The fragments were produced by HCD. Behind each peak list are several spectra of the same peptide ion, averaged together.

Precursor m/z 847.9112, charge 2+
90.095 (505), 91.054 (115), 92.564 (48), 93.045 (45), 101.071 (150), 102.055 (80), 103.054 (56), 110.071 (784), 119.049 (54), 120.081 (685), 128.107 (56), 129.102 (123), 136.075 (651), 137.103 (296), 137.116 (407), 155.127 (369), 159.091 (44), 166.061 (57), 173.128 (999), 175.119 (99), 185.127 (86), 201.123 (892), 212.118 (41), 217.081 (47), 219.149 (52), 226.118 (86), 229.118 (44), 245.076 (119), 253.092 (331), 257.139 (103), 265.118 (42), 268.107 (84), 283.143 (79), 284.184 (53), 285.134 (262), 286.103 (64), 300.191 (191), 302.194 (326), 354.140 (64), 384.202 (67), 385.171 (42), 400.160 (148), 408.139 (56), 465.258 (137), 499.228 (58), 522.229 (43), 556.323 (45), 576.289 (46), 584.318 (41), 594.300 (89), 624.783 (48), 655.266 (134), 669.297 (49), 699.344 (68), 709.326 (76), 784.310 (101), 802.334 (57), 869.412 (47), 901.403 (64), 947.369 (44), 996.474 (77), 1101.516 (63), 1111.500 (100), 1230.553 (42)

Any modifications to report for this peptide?
Yes. Modification list: a heavy SILAC label on K14.

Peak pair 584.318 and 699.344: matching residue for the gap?
Peak-to-peak difference 115.026; matches aspartate (D), residue mass 115.027.

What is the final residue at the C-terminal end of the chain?
The residue is lysine (K).

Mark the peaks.
155.127 [y1 +K[Label:13C(6)15N(2)]], 302.194 [y2 +F], 465.258 [y3 +Y], 594.300 [y4 +E], 709.326 [y5 +D], 996.474 [y8 +TSV], 1111.500 [y9 +D], 624.783 [y10++ +H], 201.123 [b2 +TV], 300.191 [b3 +V], 584.318 [b5 +FH], 699.344 [b6 +D], 1101.516 [b10], 1230.553 [b11 +E], 137.116 [y1-H2O], 284.184 [y2-H2O], 576.289 [y4-H2O], 869.412 [b8-H2O], 173.128 [a2], 556.323 [a5], 217.081 [int. DT], 245.076 [int. DE], 253.092 [int. HD], 257.139 [int. FH-CO], 285.134 [int. FH], 354.140 [int. HDT], 384.202 [int. VFH], 400.160 [int. FHD], 408.139 [int. DEY], 499.228 [int. VFHD], 102.055 [imm. E], 110.071 [imm. H], 120.081 [imm. F], 136.075 [imm. Y]

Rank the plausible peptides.
TVVFHDTSVDEYFK[Label:13C(6)15N(2)]
P(correct): 99%

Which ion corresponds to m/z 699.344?
Ion b6 is the peak at m/z 699.344: the first 6 residues (TVVFHD), charge 1+.

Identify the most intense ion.
At m/z 173.128 the ion is a2, which denotes the first 2 residues (TV), charge 1+, minus CO.

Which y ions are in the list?
y1, y2, y3, y4, y5, y8, y9 and y10.

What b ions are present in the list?
b2, b3, b5, b6, b10 and b11.